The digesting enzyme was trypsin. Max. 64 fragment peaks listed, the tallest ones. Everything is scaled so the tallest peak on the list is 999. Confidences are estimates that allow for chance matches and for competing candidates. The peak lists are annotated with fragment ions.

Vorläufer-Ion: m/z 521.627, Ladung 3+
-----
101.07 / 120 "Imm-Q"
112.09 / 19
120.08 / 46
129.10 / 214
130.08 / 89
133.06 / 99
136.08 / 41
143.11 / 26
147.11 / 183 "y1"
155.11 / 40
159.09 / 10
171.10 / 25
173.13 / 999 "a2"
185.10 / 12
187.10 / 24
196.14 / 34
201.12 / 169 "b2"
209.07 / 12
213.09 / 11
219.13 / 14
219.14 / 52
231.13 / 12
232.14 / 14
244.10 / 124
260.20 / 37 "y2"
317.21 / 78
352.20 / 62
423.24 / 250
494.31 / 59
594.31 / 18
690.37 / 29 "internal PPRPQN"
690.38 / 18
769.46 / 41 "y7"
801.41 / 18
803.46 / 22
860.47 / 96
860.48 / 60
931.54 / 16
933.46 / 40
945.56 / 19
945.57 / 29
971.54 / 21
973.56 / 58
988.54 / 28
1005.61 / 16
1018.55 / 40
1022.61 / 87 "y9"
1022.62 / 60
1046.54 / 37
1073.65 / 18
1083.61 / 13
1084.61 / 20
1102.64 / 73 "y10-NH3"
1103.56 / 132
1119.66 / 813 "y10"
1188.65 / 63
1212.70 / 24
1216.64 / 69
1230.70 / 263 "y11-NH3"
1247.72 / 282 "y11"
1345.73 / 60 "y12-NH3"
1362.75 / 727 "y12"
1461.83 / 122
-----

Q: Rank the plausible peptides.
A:
- TVDQPPRPQNIGIK (99%)

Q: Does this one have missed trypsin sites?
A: Count: 0.

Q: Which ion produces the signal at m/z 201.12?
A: The ion at m/z 201.12 is b2, corresponding to the first 2 residues (TV), charge 1+.

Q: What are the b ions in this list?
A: b2.